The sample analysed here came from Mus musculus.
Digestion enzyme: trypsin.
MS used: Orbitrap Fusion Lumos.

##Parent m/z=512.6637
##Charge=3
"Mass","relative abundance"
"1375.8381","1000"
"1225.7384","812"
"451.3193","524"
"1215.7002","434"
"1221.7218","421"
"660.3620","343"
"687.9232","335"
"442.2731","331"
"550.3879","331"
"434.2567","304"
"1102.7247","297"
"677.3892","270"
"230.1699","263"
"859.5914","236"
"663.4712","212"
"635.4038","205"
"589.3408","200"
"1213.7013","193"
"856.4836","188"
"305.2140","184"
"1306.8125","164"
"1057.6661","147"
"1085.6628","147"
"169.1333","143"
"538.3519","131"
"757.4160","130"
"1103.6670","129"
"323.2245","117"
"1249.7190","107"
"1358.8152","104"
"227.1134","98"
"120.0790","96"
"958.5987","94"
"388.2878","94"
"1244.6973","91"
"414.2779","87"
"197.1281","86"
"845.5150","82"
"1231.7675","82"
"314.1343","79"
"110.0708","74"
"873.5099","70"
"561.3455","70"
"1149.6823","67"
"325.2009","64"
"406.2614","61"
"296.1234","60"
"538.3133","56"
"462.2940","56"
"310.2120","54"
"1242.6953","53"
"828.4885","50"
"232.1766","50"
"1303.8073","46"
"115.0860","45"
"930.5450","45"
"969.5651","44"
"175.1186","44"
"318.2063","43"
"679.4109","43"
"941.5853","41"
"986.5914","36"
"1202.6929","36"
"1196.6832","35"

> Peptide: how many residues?
The peptide has 8 residues.

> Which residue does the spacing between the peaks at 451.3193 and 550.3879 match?
They sit 99.0686 apart, and that matches valine (V) (residue mass 99.0684).

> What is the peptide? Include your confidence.
  [+304.2071]-ESRPVIVK[+304.2071] (confidence 0.99)

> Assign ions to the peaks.
451.3193 = y1 | 550.3879 = y2 | 663.4712 = y3 | 859.5914 = y5 | 1102.7247 = y7 | 434.2567 = b1 | 677.3892 = b3 | 873.5099 = b5 | 986.5914 = b6 | 1085.6628 = b7 | 660.3620 = b3-NH3 | 757.4160 = b4-NH3 | 856.4836 = b5-NH3 | 969.5651 = b6-NH3 | 406.2614 = a1 | 845.5150 = a5 | 958.5987 = a6 | 1057.6661 = a7 | 310.2120 = int. PVI | 305.2140 = tag ion